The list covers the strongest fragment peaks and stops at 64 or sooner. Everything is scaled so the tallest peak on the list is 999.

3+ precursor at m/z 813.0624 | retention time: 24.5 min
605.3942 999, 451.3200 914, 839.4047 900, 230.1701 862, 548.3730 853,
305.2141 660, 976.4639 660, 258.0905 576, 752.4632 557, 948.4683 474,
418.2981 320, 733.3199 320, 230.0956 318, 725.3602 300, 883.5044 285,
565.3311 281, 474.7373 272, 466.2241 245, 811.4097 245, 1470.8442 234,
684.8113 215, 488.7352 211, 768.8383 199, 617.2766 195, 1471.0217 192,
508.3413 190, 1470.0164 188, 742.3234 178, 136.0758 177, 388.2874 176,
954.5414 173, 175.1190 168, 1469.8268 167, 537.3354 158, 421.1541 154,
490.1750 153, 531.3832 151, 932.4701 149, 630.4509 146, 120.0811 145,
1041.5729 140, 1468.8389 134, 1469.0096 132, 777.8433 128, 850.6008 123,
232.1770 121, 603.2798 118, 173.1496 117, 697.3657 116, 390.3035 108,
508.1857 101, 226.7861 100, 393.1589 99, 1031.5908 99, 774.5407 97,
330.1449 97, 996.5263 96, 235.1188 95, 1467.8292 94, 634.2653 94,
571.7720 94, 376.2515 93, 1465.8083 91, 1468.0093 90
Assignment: [+304.2071]-PYC[+57.0215]NHPC[+57.0215]YSAMFGPK[+304.2071]
Match confidence: 99%
Elemental formula: C97[13C]14H163N23[15N]4O28S3; Calculated monoisotopic mass: 2436.1674 Da; Explained intensity: 64%; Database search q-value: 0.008; Protein match: Cysteine-rich protein 1 (Crip1, P63254); Position in protein: 50-64; Protein's organism: Mus musculus; Observed mass: 2436.165 Da
Identified fragments:
  605.3942 y3
  451.3200 y1
  839.4047 b4
  548.3730 y2
  305.2141 cleaved tag
  976.4639 b5
  258.0905 internal-PC[+57.0215]
  752.4632 y4
  948.4683 a5
  733.3199 b9-H2O 2+
  230.0956 internal-PC[+57.0215]-CO
  725.3602 b3
  883.5044 y5
  565.3311 b2
  811.4097 a4
  488.7352 b5 2+
  768.8383 b10-H2O 2+
  617.2766 b7 2+
  742.3234 b9 2+
  136.0758 imm(Y)
  954.5414 y6
  537.3354 a2
  421.1541 internal-PC[+57.0215]Y
  120.0811 imm(F)
  1041.5729 y7
  777.8433 b10 2+
  697.3657 a3
  508.1857 internal-PC[+57.0215]YS
  235.1188 internal-HP

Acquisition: Sample source (organism): Mus musculus. The study asks how the cardiomyopathy-causing Actn2 p.Met228Thr missense variant affects the developing heart, using homozygous mouse embryos, which die before birth. Ventricles from wild-type and homozygous E15.5 embryos (6 per group) were compared by TMT-labelled quantitative proteomics, multiplexed in a single run. Protease: trypsin. Source instrument: Q Exactive HF.